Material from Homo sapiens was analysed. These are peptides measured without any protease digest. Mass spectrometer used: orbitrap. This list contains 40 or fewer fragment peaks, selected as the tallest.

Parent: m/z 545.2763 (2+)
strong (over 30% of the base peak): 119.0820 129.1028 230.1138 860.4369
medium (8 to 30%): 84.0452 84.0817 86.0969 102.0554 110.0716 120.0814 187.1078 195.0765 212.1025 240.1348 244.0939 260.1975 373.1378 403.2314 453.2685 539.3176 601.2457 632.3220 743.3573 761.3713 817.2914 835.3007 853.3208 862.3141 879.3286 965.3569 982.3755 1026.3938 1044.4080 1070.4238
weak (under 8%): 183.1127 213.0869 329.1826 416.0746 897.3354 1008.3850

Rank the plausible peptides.
TQVENEEKL
Conf.: 99%
Not ruled out: none

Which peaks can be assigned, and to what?
m/z 230.1138: b2
m/z 860.4369: y7
m/z 761.3713: y6
m/z 84.0817: Imm-K-NH3
m/z 260.1975: y2
m/z 84.0452: Imm-E-H2O
m/z 86.0969: Imm-L/I
m/z 632.3220: y5
m/z 373.1378: internal ENE
m/z 102.0554: Imm-E
m/z 212.1025: b2-H2O
m/z 743.3573: y6-H2O
m/z 213.0869: b2-NH3
m/z 329.1826: b3

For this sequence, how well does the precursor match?
From the calculated m/z, 545.2748, an error of +2.8 ppm follows.